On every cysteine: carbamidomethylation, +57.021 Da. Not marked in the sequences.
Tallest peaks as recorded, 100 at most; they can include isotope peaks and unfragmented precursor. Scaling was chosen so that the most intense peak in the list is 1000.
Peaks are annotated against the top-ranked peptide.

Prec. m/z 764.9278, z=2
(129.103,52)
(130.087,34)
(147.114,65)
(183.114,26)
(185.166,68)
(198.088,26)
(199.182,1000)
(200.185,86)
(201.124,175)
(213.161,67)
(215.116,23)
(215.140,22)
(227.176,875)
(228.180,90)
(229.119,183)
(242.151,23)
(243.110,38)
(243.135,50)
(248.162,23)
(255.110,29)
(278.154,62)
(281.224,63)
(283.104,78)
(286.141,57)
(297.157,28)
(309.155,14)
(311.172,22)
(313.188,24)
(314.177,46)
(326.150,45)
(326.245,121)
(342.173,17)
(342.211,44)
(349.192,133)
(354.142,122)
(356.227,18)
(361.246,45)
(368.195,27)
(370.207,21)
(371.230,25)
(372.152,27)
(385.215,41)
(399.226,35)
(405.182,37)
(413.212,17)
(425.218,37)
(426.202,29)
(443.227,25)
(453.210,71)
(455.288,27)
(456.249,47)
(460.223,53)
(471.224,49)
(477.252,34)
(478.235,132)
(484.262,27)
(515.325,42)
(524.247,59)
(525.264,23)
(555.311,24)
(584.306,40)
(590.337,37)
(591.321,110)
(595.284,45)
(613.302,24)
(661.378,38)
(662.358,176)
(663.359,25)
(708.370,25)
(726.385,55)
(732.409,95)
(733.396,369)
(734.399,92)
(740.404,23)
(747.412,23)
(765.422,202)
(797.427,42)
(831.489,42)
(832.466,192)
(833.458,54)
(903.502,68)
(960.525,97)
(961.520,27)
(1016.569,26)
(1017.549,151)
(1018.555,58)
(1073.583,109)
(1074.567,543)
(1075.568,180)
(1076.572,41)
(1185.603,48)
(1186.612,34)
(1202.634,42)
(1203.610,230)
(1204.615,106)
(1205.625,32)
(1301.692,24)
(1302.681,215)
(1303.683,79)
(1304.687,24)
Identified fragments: 147.114 [y1 +K], 278.154 [y2 +M], 349.192 [y3 +A], 478.235 [y4 +Q(deam)], 591.321 [y5 +L], 662.358 [y6 +A], 733.396 [y7 +A], 832.466 [y8 +V], 903.502 [y9 +A], 960.525 [y10 +G], 1017.549 [y11 +G], 1074.567 [y12 +G], 1203.610 [y13 +E], 1302.681 [y14 +V], 227.176 [b2 +II], 326.245 [b3 +V], 455.288 [b4 +E], 129.103 [y1-H2O], 130.087 [y1-NH3], 460.223 [y4-H2O], 1185.603 [y13-H2O], 199.182 [a2], 185.166 [int. IV-CO], 201.124 [int. VE-CO], 213.161 [int. IV], 215.140 [int. LQ(deam)-CO], 229.119 [int. VE], 242.151 [int. AVA], 243.110 [int. GGGA], 243.135 [int. LQ(deam)], 286.141 [int. VEG], 313.188 [int. AVAA], 399.226 [int. IVEG], 200.185 [a2 M+1], 228.180 [b2 M+1], 663.359 [y6 M+1], 734.399 [y7 M+1], 961.520 [y10 M+1], 1018.555 [y11 M+1], 1075.568 [y12 M+1], 1076.572 [y12 M+2], 1186.612 [y13-H2O M+1], 1204.615 [y13 M+1], 1205.625 [y13 M+2], 1303.683 [y14 M+1], 1304.687 [y14 M+2]
Proposed peptide: IIVEGGGAVAALQ(deam)AMK
How sure: 0.99
Mods: deamidation on Q13
Intensity explained: 74%
Backbone bonds with an ion: 14 of 15
Precursor neutral mass: 1527.841 Da
Order taken from the database: none

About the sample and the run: The sample was prepared from Homo sapiens. Enzymatic digestion was performed using trypsin. The experiment used HCD for fragmentation.